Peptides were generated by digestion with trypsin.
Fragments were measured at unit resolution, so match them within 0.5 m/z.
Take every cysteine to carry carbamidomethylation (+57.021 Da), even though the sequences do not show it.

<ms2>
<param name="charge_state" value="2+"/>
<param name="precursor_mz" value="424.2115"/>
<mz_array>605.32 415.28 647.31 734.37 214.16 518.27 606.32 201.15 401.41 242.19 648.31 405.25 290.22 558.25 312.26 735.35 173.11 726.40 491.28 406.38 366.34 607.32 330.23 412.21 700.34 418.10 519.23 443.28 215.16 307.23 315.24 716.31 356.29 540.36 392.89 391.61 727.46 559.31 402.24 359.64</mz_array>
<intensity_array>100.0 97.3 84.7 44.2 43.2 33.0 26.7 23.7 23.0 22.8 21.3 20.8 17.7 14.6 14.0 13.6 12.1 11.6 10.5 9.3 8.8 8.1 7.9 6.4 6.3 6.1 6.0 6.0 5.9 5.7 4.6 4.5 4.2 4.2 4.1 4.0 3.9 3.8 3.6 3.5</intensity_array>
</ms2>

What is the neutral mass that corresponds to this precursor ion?
First m/z − 1.00728, then × 2: 846.408 Da.

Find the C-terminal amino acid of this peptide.
R, arginine.

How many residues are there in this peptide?
Residue count: 7.

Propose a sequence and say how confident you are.
ISELDDR
Confidence: confident

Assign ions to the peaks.
ion	m/z
a2	173.11
b2	201.15
y2	290.22
b3-H2O	312.26
b3	330.23
y3	405.25
precursor-H2O^2	415.28
b4	443.28
y4	518.27
y4+i	519.23
b5-H2O	540.36
b5	558.25
b5+i	559.31
y5	647.31
y5+i	648.31
y6-H2O	716.31
y6	734.37
y6+i	735.35